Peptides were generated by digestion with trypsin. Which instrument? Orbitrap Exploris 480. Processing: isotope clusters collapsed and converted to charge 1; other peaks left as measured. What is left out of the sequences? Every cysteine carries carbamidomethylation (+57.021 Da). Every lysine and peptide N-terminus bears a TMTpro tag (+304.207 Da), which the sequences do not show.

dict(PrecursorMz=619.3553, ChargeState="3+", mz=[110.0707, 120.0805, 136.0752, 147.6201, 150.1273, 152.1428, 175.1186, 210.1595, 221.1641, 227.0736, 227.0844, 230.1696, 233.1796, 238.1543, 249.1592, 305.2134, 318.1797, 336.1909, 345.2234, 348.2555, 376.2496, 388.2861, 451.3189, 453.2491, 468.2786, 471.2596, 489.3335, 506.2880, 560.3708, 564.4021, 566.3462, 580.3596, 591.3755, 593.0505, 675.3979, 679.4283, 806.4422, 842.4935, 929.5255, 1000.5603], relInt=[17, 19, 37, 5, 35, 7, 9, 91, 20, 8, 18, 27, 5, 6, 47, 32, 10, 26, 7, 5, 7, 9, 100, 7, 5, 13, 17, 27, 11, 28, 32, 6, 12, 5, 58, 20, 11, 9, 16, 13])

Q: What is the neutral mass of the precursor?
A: Multiplying (m/z − 1.00728) by 3 gives a neutral mass of 1855.044 Da.

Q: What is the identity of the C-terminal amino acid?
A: Lysine [K].

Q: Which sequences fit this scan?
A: ALADMQSGDVLK - confident

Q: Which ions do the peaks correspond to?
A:
305.2134	whole tag
348.2555	a_1
376.2496	b_1
451.3189	y_1
489.3335	b_2
560.3708	b_3
564.4021	y_2
675.3979	b_4
806.4422	b_5

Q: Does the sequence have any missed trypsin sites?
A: No.

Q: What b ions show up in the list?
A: b1, b2, b3, b4 and b5.